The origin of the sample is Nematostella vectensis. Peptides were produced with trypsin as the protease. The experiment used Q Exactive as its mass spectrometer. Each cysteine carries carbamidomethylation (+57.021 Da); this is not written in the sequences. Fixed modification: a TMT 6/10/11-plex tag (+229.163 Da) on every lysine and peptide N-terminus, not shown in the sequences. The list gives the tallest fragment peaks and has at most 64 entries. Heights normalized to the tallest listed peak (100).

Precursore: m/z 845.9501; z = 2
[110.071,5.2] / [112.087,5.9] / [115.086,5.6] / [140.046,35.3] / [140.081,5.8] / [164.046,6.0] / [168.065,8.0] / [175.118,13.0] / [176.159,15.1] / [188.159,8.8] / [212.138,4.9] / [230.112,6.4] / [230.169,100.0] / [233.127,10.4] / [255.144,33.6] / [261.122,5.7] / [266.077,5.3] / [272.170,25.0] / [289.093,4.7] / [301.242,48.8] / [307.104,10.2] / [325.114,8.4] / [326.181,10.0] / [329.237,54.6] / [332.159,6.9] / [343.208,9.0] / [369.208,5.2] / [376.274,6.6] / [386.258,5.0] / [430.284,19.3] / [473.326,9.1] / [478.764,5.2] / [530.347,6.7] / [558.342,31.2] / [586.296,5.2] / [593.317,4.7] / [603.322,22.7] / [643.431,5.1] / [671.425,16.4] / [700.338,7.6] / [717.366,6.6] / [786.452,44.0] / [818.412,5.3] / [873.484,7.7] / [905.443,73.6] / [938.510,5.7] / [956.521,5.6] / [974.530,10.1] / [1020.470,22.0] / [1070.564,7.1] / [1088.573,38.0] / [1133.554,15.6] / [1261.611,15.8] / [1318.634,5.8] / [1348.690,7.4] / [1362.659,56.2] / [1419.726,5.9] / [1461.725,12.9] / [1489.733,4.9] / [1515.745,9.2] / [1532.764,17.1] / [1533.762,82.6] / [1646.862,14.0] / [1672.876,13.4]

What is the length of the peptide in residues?
It has 13 residues.

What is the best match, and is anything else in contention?
VTQIDSTNPYAPR, probability 0.99

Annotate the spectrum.
imm R-17 112.087, y1 175.118, TQ internal 230.112, intact tag 230.169, PY-28 internal 233.127, y2-17 255.144, PY internal 261.122, y2 272.170, a1 301.242, y3-17 326.181, b1 329.237, PYA internal 332.159, y3 343.208, b2 430.284, a3 530.347, b3 558.342, y5-17 586.296, y5 603.322, a4 643.431, b4 671.425, y6-17 700.338, y6 717.366, b5 786.452, y7 818.412, b6 873.484, y8 905.443, b7-18 956.521, b7 974.530, y9 1020.470, b8-18 1070.564, b8 1088.573, y10 1133.554, y11 1261.611, b10 1348.690, y12 1362.659, b11 1419.726

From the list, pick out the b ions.
b1, b2, b3, b4, b5, b6, b7, b8, b10 and b11.

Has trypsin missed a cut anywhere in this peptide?
It has none.

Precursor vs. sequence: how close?
By calculation the m/z is 845.9517, which means an error of -1.9 ppm.

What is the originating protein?
Tudor domain-containing protein (NEMVEDRAFT_v1g247841, A7SWQ8), residues 393 to 405.